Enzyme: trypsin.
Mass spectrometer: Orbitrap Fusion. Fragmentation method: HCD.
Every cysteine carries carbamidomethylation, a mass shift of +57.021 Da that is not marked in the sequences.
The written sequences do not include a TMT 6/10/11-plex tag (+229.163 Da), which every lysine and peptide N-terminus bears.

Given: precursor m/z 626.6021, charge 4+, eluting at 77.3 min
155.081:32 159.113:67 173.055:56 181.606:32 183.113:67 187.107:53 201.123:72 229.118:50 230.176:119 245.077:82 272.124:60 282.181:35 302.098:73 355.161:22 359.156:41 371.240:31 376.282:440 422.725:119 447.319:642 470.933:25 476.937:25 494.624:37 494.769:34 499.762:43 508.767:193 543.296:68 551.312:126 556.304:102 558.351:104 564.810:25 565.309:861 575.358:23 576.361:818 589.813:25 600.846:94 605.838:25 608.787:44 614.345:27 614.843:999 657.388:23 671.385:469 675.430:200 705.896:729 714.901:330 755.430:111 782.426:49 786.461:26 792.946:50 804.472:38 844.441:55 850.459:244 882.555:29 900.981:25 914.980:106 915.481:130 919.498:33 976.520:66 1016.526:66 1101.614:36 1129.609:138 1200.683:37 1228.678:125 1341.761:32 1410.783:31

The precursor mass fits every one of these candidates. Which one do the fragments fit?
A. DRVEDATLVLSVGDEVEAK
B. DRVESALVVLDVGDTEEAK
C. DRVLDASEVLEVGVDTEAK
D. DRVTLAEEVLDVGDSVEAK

Which one? A, DRVEDATLVLSVGDEVEAK. Ion types: b and y; matched: 22 for A, 3 for B, 3 for C and 5 for D.

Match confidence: 99%
Fragment ions: 376.282 (y1), 447.319 (y2), 576.361 (y3), 675.430 (y4), 804.472 (y5), 919.498 (y6), 976.520 (y7), 844.441 (b5), 422.725 (b5(2+)), 915.481 (b6), 1016.526 (b7), 508.767 (b7(2+)), 1129.609 (b8), 565.309 (b8(2+)), 1228.678 (b9), 614.843 (b9(2+)), 1341.761 (b10), 671.385 (b10(2+)), 714.901 (b11(2+)), 792.946 (b13(2+)), 850.459 (b14(2+)), 914.980 (b15(2+)), 558.351 (y3-H2O), 786.461 (y5-H2O), 499.762 (b7-H2O(2+)), 556.304 (b8-H2O(2+)), 605.838 (b9-H2O(2+)), 1410.783 (b11-H2O), 705.896 (b11-H2O(2+)), 755.430 (b12-H2O(2+)), 1101.614 (a8), 1200.683 (a9), 159.113 (int SV-CO), 173.055 (int GD), 183.113 (int LS-H2O), 187.107 (int SV), 201.123 (int LS), 229.118 (int VE), 245.077 (int ED), 272.124 (int VGD), 302.098 (int GDE), 359.156 (int SVGD)